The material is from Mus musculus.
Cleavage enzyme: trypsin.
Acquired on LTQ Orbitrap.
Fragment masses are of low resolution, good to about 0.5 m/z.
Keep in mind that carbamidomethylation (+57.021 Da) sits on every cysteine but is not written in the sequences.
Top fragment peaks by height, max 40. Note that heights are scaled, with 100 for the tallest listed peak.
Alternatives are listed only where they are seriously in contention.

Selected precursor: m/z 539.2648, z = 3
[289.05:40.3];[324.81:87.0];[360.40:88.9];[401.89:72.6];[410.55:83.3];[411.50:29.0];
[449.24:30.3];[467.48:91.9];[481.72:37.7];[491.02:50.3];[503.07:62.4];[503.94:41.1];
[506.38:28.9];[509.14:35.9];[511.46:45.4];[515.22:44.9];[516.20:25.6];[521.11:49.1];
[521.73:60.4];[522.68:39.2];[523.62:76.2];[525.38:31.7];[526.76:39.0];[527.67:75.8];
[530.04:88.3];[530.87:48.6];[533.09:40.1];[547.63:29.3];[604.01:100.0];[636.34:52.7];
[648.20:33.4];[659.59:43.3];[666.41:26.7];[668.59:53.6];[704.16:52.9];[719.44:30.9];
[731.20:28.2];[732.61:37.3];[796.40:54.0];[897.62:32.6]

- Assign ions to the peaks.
  604.01  b11 2+
360.40  b7 2+
324.81  b6 2+
410.55  y4 or b8 2+
523.62  y5
796.40  y7
668.59  b12 2+
704.16  b13 2+
636.34  y6
491.02  b9 2+
732.61  b14 2+
897.62  y8
719.44  b7
449.24  y8 2+
547.63  b10 2+
506.38  b4
731.20  y14-H2O 2+

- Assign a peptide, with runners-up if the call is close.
  HCHAAAATCILEAGK[+6.0201], 99%

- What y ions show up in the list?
  y5, y6, y7 and y8.